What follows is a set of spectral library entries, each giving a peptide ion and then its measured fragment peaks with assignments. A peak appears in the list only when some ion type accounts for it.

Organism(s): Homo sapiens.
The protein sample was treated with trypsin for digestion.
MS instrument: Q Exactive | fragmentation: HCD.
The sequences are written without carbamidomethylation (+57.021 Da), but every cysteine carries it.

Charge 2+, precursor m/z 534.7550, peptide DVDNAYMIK
{129.102, 36} y1-H2O+
{130.086, 47} y1-NH3+
{136.076, 34} Y immonium
{147.113, 89} y1+
{187.108, 999} a2+
{215.103, 128} b2+
{230.077, 67} DN internal
{235.108, 12} AY internal
{242.186, 11} y2-H2O+
{260.197, 89} y2+
{295.113, 29} YM internal
{301.114, 134} DNA internal
{330.129, 15} b3+
{349.150, 53} NAY internal
{366.149, 20} AYM internal
{391.237, 85} y3+
{464.177, 98} DNAY internal
{480.192, 24} NAYM internal
{498.185, 11} b5-NH3+
{515.209, 14} b5+
{554.301, 68} y4+
{625.337, 38} y5+
{739.379, 55} y6+
{836.396, 11} y7-H2O+
{837.382, 28} y7-NH3+
{854.407, 199} y7+
Estimated probability: 99%

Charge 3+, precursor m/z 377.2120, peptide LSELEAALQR
{143.081, 35} AA internal
{157.108, 26} y1-H2O+
{157.133, 122} AL-CO internal
{158.092, 49} y1-NH3+
{173.129, 72} a2+
{175.119, 403} y1+
{183.113, 119} b2-H2O+
{185.129, 53} AL internal
{189.087, 87} SE-CO internal
{199.071, 85} SE-H2O internal
{201.087, 47} EA internal
{201.124, 112} b2+
{208.635, 92} y3++
{215.139, 111} EL-CO internal
{217.082, 192} SE internal
{225.122, 73} EL-H2O internal
{242.150, 62} LQ internal
{243.133, 183} EL internal
{244.153, 19} y4++
{256.165, 15} AAL internal
{272.124, 16} EAA internal
{285.169, 42} y2-H2O+
{286.150, 221} y2-NH3+
{296.159, 18} LEA-H2O internal
{302.171, 18} a3+
{303.177, 754} y2+
{312.155, 355} b3-H2O+
{313.189, 11} ALQ internal
{314.171, 97} LEA internal
{330.166, 327} b3+
{354.168, 33} ELE-H2O internal
{372.176, 20} ELE internal
{385.211, 17} LEAA internal
{399.234, 53} y3-NH3+
{415.255, 44} a4+
{416.261, 999} y3+
{425.240, 31} b4-H2O+
{443.252, 88} b4+
{459.208, 76} SELE internal
{470.271, 44} y4-NH3+
{487.298, 566} y4+
{541.310, 20} y5-NH3+
{544.297, 19} a5+
{554.283, 29} b5-H2O+
{558.336, 370} y5+
{572.293, 57} b5+
{625.313, 28} b6-H2O+
{643.336, 26} b6+
{669.366, 63} y6-H2O+
{687.380, 90} y6+
{800.458, 52} y7+
Estimated probability: 99%

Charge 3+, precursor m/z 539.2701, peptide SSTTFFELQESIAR
{120.081, 999} F immonium
{147.076, 252} a2+
{175.071, 105} b2+
{175.119, 630} y1+
{246.155, 147} y2+
{249.124, 170} TF internal
{359.240, 155} y3+
{446.273, 753} y4+
{575.315, 766} y5+
{686.350, 214} y6-NH3+
{703.373, 499} y6+
{816.456, 192} y7+
Estimated probability: 99%

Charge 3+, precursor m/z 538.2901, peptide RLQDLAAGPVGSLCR
{127.087, 99} b2-NH3++
{133.043, 226} C(cam) immonium
{158.094, 53} y1-NH3+
{175.118, 322} y1+
{413.227, 78} b8++
{513.279, 254} b4+
{535.268, 108} y4+
{592.285, 999} y5+
{626.362, 109} b5+
{691.354, 383} y6+
{697.399, 409} b6+
{768.427, 304} b7+
{788.409, 121} y7+
{825.458, 545} b8+
Estimated probability: 99%